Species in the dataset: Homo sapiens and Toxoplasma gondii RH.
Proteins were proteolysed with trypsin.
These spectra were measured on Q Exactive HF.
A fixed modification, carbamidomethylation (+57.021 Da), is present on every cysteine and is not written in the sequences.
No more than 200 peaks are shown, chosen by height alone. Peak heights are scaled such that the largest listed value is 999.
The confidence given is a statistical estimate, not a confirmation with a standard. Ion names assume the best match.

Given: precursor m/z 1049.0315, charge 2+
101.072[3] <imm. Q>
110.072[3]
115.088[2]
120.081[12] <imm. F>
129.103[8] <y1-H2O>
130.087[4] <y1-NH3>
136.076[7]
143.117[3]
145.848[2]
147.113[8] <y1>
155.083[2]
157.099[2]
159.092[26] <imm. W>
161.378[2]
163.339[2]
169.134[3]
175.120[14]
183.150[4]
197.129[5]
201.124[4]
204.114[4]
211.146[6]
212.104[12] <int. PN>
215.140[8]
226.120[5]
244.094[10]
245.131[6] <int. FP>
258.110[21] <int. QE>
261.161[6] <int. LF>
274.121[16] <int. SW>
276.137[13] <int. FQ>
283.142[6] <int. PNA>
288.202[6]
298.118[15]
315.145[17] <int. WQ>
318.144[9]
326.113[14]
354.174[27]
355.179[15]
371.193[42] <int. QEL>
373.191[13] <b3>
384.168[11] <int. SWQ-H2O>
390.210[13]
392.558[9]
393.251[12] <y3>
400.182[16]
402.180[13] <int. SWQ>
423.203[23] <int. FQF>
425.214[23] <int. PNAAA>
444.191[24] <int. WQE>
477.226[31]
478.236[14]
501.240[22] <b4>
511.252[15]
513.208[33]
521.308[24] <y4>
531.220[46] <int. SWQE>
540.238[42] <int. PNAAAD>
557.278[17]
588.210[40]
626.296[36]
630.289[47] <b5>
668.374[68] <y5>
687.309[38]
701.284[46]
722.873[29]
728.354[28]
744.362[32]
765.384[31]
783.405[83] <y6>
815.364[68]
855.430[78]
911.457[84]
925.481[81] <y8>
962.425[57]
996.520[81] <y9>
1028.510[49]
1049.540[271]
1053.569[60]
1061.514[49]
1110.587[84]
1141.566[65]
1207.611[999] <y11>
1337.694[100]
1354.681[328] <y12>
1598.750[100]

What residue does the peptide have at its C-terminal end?
Lysine, i.e. K.

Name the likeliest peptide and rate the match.
VSWQELFPNAAADFQFVK
Reliability: high